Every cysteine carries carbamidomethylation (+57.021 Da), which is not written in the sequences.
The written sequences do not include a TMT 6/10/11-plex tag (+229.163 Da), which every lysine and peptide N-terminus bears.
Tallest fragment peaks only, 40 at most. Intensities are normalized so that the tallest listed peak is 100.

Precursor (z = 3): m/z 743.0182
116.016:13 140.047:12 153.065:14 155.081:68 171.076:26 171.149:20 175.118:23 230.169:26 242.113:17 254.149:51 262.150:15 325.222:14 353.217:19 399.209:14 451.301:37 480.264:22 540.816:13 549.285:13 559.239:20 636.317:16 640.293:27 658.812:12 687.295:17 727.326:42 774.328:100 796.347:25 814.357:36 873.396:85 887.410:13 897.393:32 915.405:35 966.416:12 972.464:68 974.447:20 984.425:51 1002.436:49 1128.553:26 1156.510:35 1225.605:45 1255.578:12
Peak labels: 175.118 y1 +R, 262.150 y2 +S, 399.209 y3 +H, 559.239 y4 +C, 687.295 y5 +Q, 774.328 y6 +S, 873.396 y7 +V, 972.464 y8 +V, 1128.553 y10 +GV, 1225.605 y11 +P, 480.264 b2 +SY, 640.293 b3 +C, 727.326 b4 +S, 814.357 b5 +S, 915.405 b6 +T, 1002.436 b7 +S, 1156.510 b9 +PG, 1255.578 b10 +V, 796.347 b5-H2O, 897.393 b6-H2O, 984.425 b7-H2O, 974.447 b16-H2O^2, 887.410 a6, 155.081 int PG, 242.113 int SPG, 254.149 int PGV, 353.217 int PGVV, 230.169 whole tag
Peptide: SYCSSTSPGVVVSQCHSR - very strong
Modifications: only the fixed ones; Molecular formula: C88[13C]4H148N27[15N]O32S2; Calculated monoisotopic mass: 2226.0360 Da; Error: -1.5 ppm; Intensity explained: 83%; Cleavages seen: 16 of 17; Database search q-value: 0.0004; Precursor neutral mass: 2226.033 Da

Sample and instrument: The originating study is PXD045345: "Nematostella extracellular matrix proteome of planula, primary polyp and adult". Sample from Nematostella vectensis. Experimental condition: material: decellularized mesoglea (extracellular matrix). Peptides were produced with trypsin as the protease. The instrument used was Q Exactive.